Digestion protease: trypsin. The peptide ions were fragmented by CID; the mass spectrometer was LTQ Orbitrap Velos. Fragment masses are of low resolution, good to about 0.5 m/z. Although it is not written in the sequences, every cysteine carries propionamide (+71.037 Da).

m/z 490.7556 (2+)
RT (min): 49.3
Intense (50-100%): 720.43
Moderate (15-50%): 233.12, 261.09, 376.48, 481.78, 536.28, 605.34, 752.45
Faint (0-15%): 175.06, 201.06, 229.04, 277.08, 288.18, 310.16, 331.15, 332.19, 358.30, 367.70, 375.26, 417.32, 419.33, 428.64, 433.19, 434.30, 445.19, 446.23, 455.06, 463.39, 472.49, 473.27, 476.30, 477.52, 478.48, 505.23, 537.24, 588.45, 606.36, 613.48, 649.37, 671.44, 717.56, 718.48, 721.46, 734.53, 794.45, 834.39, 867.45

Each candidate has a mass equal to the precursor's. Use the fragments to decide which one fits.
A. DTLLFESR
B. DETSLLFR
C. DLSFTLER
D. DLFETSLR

Option D. Looking at matched b and y ions, we get 2 for A, 2 for B, 7 for C and 10 for D.

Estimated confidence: 0.99
Matched peaks: a2 at 201.06 | b2 at 229.04 | y3 at 375.26 | y4 at 476.30 | prec-H2O^2+ at 481.78 | b4 at 505.23 | y5 at 605.34 | y6 at 752.45